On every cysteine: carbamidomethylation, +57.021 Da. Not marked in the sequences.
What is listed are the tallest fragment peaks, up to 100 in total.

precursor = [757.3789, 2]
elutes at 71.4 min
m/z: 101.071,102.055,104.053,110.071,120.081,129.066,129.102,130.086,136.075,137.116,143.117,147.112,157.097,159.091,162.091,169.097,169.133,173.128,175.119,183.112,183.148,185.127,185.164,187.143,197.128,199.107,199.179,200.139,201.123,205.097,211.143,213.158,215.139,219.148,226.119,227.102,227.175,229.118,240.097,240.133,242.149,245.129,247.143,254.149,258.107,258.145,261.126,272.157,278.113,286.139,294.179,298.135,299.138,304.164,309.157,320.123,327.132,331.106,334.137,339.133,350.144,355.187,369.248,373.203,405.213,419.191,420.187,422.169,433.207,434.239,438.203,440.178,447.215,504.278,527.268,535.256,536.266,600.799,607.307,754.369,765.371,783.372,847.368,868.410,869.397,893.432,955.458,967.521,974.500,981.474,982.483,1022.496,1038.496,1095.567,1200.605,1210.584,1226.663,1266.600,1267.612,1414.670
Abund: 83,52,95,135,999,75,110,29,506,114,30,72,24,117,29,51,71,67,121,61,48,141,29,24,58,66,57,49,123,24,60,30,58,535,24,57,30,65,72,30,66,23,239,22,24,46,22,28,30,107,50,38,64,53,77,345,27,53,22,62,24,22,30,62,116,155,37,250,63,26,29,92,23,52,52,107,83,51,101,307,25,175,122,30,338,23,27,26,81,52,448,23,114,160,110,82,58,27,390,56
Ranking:
1. VFGDILDFAYTSR[Label:13C(6)15N(4)] [99%]
Modifications: a heavy SILAC label on R13; Chemical formula: C64[13C]6H102N12[15N]4O21; Precursor mass error: -3.7 ppm; Explained intensity: 56%; Cleavages seen: 12 of 12; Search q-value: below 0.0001; Taxon: Homo sapiens; Measured neutral mass: 1512.743 Da
Peak assignments: y1 = 185.127, y2 = 272.157, y3 = 373.203, y4 = 536.266, y5 = 607.307, y6 = 754.369, y7 = 869.397, y8 = 982.483, y9 = 1095.567, y10 = 1210.584, y11 = 1267.612, y12 = 1414.670, b2 = 247.143, b3 = 304.164, b4 = 419.191, y2-18 = 254.149, a2 = 219.148, internal-IL-28 = 199.179, internal-DI-28 = 201.123, internal-FG = 205.097, internal-IL = 227.175, internal-DI = 229.118, internal-GDI = 286.139, internal-FGD = 320.123, internal-DFA = 334.137, internal-FGDI = 433.207, F immonium = 120.081, Y immonium = 136.075

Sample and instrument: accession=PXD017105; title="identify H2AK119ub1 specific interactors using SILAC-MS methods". Source species: Homo sapiens. Enzymatic digestion was performed using trypsin. Fragmentation: HCD; instrument: Q Exactive.